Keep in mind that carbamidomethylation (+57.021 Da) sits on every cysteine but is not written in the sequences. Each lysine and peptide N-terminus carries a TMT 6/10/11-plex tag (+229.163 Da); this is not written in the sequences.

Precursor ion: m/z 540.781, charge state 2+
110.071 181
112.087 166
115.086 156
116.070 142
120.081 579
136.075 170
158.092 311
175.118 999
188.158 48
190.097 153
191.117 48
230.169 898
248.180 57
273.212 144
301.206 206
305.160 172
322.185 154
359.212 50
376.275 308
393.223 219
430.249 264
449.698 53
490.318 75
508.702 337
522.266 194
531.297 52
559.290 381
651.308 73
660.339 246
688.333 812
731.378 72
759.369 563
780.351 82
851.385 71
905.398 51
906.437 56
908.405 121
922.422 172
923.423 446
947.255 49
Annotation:
175.118,y1
322.185,y2
393.223,y3
522.266,y4
651.308,y5
780.351,y6
301.206,b1
430.249,b2
559.290,b3
688.333,b4
759.369,b5
906.437,b6
158.092,y1-NH3
305.160,y2-NH3
273.212,a1
531.297,a3
660.339,a4
731.378,a5
112.087,imm(R-NH3)
120.081,imm(F)
230.169,whole tag
Candidate peptides:
1. AEEEAFR, 0.99
Mods: only the fixed ones | Molecular formula: C44[13C]4H74N11[15N]O16 | Monoisotopic mass: 1079.5450 Da | Source protein: Meiosis-specific nuclear structural protein 1 (CHLRE_17g737100v5, A0A2K3CRG7)

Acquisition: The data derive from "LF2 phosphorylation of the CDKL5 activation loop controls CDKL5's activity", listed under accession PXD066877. Sample organism: Chlamydomonas reinhardtii. Conditions of this sample: method: TMT 6-plex, Q Exactive Plus. Enzyme: trypsin. Fragmentation was done with HCD.